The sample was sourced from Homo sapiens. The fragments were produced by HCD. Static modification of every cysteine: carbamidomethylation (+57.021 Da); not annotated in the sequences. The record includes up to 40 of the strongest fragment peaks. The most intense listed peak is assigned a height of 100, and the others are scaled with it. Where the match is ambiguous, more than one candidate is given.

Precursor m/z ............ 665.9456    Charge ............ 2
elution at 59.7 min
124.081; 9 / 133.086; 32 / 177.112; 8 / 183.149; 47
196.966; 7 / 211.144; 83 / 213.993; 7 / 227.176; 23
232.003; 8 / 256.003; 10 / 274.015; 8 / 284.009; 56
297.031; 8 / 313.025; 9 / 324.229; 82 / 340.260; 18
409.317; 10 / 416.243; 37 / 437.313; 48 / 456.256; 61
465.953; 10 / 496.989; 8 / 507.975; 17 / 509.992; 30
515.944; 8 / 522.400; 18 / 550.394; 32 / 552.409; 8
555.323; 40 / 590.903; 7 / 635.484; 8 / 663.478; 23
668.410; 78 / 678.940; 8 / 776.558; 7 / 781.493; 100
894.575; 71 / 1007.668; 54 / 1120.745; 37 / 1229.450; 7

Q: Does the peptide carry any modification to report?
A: No, none to report.

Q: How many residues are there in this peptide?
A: It has 12 residues.

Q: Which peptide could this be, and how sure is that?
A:
1. PLLLLLLVPSPR, 99%

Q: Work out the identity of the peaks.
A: 781.493 (y7) | 211.144 (b2) | 324.229 (b3) | 668.410 (y6) | 894.575 (y8) | 456.256 (y4) | 1007.668 (y9) | 437.313 (b4) | 183.149 (a2) | 555.323 (y5) | 1120.745 (y10) | 550.394 (b5) | 663.478 (b6) | 227.176 (LL internal) | 522.400 (a5) | 340.260 (LLL internal) | 409.317 (a4) | 635.484 (a6) | 776.558 (b7)

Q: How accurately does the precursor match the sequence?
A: Calculation gives m/z 665.9447, hence an error of +1.4 ppm.